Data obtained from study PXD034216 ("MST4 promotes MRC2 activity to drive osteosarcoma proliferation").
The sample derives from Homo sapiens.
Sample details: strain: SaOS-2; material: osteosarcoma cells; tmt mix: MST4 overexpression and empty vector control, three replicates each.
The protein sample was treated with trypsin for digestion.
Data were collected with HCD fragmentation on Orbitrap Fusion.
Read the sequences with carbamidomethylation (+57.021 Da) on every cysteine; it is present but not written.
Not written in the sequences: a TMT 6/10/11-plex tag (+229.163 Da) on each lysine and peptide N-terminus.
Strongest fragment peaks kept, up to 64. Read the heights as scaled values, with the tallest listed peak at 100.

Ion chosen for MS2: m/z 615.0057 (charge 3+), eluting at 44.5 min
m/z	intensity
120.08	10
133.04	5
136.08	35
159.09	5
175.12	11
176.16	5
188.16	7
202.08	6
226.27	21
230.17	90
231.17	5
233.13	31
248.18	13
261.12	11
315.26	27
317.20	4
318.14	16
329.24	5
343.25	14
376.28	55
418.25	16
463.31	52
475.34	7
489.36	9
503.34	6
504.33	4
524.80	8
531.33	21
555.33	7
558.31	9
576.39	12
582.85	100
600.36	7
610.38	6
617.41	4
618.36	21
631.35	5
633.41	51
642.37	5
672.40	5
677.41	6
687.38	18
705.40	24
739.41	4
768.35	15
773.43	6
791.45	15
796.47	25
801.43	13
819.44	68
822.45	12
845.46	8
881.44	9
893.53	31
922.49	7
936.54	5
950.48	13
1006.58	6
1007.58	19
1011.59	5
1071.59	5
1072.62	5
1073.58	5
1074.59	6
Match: STLSSNMPYGLSK (near certain)
Elemental formula: C75[13C]8H137N17[15N]2O25S; Calculated monoisotopic mass: 1841.9963 Da; Error: -0.5 ppm; Matched intensity: 62%; Bonds covered: 12 of 12; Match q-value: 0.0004; Precursor neutral mass: 1841.995 Da
Marked peaks: 136.08 imm Y, 202.08 internal-SN, 230.17 whole tag, 233.13 internal-PY-CO, 261.12 internal-PY, 317.20 b1, 318.14 internal-PYG, 376.28 y1, 418.25 b2, 463.31 y2, 503.34 a3, 531.33 b3, 576.39 y3, 600.36 b4-H2O, 618.36 b4, 633.41 y4, 677.41 a5, 687.38 b5-H2O, 705.40 b5, 791.45 a6, 796.47 y5, 801.43 b6-H2O, 819.44 b6, 893.53 y6, 922.49 a7, 950.48 b7